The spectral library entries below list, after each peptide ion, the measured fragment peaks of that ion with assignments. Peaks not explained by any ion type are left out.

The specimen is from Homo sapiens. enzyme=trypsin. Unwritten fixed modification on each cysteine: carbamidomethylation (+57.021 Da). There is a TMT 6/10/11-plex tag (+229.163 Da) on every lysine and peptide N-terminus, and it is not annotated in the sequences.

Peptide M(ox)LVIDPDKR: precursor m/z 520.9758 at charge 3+
112.087, 187 (imm(R-NH3)) / 158.092, 213 (y1-NH3) / 175.119, 1094 (y1)
213.086, 145 (DP internal) / 230.170, 2070 (whole tag) / 258.178, 147 (y2-NH3^2)
324.207, 109 (y3^2) / 364.219, 408 (y4-NH3^2) / 377.206, 336 (b1)
426.291, 1512 (b2-CH4SO) / 490.287, 304 (b2) / 515.356, 179 (y2-NH3)
525.360, 1763 (b3-CH4SO) / 532.376, 9999 (y2) / 630.382, 138 (y3-NH3)
638.444, 633 (b4-CH4SO) / 727.427, 137 (y4-NH3) / 744.456, 3654 (y4)
753.471, 4162 (b5-CH4SO) / 817.472, 292 (b5) / 965.550, 300 (b7-CH4SO)
Probability correct: 0.99

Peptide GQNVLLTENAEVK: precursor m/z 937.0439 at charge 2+
230.170, 9999 (whole tag) / 243.109, 278 (QN internal) / 259.197, 350 (a1)
287.192, 1532 (b1) / 376.276, 8085 (y1) / 387.256, 1542 (a2)
415.248, 2423 (b2) / 416.177, 388 (TENA internal) / 475.345, 5595 (y2)
501.300, 1543 (a3) / 529.293, 7328 (b3) / 586.382, 464 (y3-H2O)
600.367, 5961 (a4) / 604.386, 2270 (y3) / 628.363, 8632 (b4)
675.423, 1267 (y4) / 713.454, 1112 (a5) / 741.445, 7690 (b5)
789.468, 2267 (y5) / 826.531, 545 (a6) / 854.533, 4030 (b6)
918.505, 1765 (y6) / 928.531, 1014 (prec-NH3^2) / 955.581, 1261 (b7)
1019.560, 4123 (y7) / 1066.597, 339 (b8-H2O) / 1084.628, 1257 (b8)
1132.632, 3220 (y8) / 1198.659, 1132 (b9) / 1245.728, 2195 (y9)
1269.698, 424 (b10) / 1398.743, 1376 (b11) / 1497.801, 424 (b12)
Probability correct: 0.99